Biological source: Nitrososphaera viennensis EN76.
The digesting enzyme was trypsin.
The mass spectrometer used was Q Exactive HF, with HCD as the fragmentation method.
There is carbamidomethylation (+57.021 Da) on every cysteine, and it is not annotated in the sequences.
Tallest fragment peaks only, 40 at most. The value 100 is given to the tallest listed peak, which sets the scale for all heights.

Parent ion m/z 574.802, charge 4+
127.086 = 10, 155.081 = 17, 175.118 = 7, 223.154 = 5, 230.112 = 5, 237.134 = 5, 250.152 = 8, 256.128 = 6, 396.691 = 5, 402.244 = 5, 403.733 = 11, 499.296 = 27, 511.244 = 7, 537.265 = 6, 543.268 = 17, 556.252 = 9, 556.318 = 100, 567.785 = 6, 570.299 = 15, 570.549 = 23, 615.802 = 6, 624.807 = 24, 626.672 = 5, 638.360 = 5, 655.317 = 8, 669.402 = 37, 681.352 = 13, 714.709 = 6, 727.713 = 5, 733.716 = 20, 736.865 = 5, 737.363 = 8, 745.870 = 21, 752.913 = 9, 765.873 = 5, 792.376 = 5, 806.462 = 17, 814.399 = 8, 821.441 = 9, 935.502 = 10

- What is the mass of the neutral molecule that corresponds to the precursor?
  2295.179 Da, calculated as (m/z − 1.00728) × 4.

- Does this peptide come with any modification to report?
  No, nothing to report.

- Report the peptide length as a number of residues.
  The peptide has 21 residues.

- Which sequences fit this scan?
  PGTYHVHTQLNIEHIGPGLGR
Probability correct: 99%

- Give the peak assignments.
  175.118 [y1] | 402.244 [y4] | 499.296 [y5] | 250.152 [y5(2+)] | 556.318 [y6] | 669.402 [y7] | 806.462 [y8] | 403.733 [y8(2+)] | 935.502 [y9] | 638.360 [y12(2+)] | 752.913 [y14(2+)] | 821.441 [y15(2+)] | 626.672 [y17(3+)] | 714.709 [y19(3+)] | 733.716 [y20(3+)] | 155.081 [b2] | 256.128 [b3] | 556.252 [b5] | 655.317 [b6] | 792.376 [b7] | 396.691 [b7(2+)] | 511.244 [b9(2+)] | 567.785 [b10(2+)] | 624.807 [b11(2+)] | 681.352 [b12(2+)] | 745.870 [b13(2+)] | 814.399 [b14(2+)] | 543.268 [b14(3+)] | 615.802 [b11-18(2+)] | 736.865 [b13-18(2+)] | 737.363 [b13-17(2+)] | 127.086 [a2] | 570.299 [p-18(4+)] | 570.549 [p-17(4+)] | 230.112 [internal TQ] | 237.134 [internal HV]

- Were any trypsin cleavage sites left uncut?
  None were missed.